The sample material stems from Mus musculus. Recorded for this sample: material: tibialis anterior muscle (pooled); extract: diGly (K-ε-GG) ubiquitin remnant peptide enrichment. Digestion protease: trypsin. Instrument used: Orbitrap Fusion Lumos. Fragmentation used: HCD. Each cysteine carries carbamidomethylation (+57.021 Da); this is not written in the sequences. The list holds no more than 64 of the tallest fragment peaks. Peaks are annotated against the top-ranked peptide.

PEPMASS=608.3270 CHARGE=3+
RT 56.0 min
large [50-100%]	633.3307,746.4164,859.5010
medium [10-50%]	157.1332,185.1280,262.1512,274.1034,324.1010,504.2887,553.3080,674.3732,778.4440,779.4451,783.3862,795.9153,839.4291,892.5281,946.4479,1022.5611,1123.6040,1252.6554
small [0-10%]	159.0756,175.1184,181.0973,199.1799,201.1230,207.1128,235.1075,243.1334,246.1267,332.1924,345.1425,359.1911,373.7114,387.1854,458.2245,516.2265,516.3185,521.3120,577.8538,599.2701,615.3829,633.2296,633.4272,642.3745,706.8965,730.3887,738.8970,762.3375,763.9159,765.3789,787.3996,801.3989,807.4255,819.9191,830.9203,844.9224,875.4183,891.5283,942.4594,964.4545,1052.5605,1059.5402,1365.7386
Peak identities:
175.1184	y1 +R
262.1512	y2 +S
504.2887	y3 +K[GG]
633.3307	y4 +E
746.4164	y5 +L
373.7114	y5++
859.5010	y6 +L
1022.5611	y7 +Y
1123.6040	y8 +T
1252.6554	y9 +E
1365.7386	y10 +I
819.9191	y13++ +SAD
185.1280	b2 +LA
458.2245	b5 +SAD
801.3989	b8 +IET
964.4545	b9 +Y
674.3732	y10-H2O++
783.3862	b8-H2O
946.4479	b9-H2O
1059.5402	b10-H2O
157.1332	a2
159.0756	internal AS
243.1334	internal IE
274.1034	internal SAD
345.1425	internal ASAD
387.1854	internal SADI
Leading candidate: LASADIETYLLEK[GG]SR - 0.90
PTMs: a diglycine remnant of ubiquitin on K13; Formula: C79H131N21O28; Calculated mass: 1821.9472 Da; Cleavages seen: 11 of 14; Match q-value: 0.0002; Observed mass: 1821.959 Da